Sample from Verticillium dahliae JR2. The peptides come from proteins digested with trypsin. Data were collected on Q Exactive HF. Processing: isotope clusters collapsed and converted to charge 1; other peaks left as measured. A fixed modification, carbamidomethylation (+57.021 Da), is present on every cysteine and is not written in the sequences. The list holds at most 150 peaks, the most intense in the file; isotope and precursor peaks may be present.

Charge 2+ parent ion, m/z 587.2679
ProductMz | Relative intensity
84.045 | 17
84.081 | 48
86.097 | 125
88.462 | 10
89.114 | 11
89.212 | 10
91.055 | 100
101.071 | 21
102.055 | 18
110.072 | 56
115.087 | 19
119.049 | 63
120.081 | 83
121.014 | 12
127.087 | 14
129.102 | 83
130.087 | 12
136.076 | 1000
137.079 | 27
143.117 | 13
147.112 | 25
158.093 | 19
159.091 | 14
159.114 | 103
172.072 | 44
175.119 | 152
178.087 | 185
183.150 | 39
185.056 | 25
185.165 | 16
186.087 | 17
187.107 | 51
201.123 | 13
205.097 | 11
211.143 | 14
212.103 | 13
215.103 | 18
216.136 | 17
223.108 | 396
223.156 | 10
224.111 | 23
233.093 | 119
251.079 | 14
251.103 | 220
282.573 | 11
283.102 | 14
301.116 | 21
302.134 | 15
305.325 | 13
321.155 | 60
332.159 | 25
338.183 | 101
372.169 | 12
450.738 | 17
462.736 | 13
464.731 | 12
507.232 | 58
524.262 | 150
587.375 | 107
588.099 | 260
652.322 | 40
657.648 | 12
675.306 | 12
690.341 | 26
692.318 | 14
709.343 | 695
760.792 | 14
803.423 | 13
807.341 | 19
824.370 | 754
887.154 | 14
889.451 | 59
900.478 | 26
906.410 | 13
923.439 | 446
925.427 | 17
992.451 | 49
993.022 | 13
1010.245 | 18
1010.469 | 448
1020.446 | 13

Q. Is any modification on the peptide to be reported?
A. The answer is no.

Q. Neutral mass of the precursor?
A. Using (m/z − 1.00728) × 2, the mass is 1172.521 Da.

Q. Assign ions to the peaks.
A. 175.119: y1; 338.183: y2; 524.262: y3; 652.322: y4; 709.343: y5; 824.370: y6; 923.439: y7; 1010.469: y8; 251.103: b2; 158.093: y1-NH3; 321.155: y2-NH3; 507.232: y3-NH3; 692.318: y5-NH3; 807.341: y6-NH3; 906.410: y7-NH3; 233.093: b2-H2O; 332.159: b3-H2O; 223.108: a2; 159.114: int SV-CO; 186.087: int GQ; 187.107: int SV; 215.103: int VD; 301.116: int DGQ; 302.134: int SVD; 372.169: int GQW; 84.045: immonium Q-NH3; 101.071: immonium Q; 136.076: immonium Y; 159.091: immonium W; 137.079: immonium Y iso1; 224.111: a2 iso1

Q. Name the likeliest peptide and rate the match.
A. YSVDGQWYR
P(correct): 99%

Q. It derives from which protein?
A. Probable endonuclease LCL3 (BJF96_g5256, A0AA45ALV3), residues 707 to 715; the same sequence is also encoded elsewhere (other genes: 1).

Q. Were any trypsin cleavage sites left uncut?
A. No missed cleavages.

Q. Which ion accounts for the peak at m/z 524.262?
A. For m/z 524.262, the assignment is y3: the last 3 residues (WYR), charge 1+.